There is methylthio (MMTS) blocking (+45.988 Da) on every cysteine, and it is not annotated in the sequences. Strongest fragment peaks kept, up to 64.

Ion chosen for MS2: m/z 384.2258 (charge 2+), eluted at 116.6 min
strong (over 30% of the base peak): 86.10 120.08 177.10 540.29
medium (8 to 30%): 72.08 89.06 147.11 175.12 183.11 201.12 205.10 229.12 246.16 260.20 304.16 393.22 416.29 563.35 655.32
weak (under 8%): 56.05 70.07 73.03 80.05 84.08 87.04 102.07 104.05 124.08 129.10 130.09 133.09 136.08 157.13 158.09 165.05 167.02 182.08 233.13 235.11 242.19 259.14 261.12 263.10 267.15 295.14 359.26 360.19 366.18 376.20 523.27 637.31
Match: GFFGVLK
Reliability: 0.99
Precursor error: -0.9 ppm
Bonds covered: 5 of 6
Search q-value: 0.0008
Protein's organism: Saccharomyces cerevisiae
Neutral mass: 766.437 Da
What each peak is: imm. V 72.08; imm. K-NH3 84.08; imm. L/I 86.10; imm. F 120.08; y1-H2O+ 129.10; y1-NH3+ 130.09; y1+ 147.11; a2+ 177.10; b2+ 205.10; y2-H2O+ 242.19; y2+ 260.20; int(FF-CO) 267.15; int(FF) 295.14; int(FGV) 304.16; y3+ 359.26; y4+ 416.29; y5+ 563.35

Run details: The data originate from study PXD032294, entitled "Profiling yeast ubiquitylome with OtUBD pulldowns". Species of origin: Saccharomyces cerevisiae. The sample was digested using trypsin. MS/MS acquired on Q Exactive.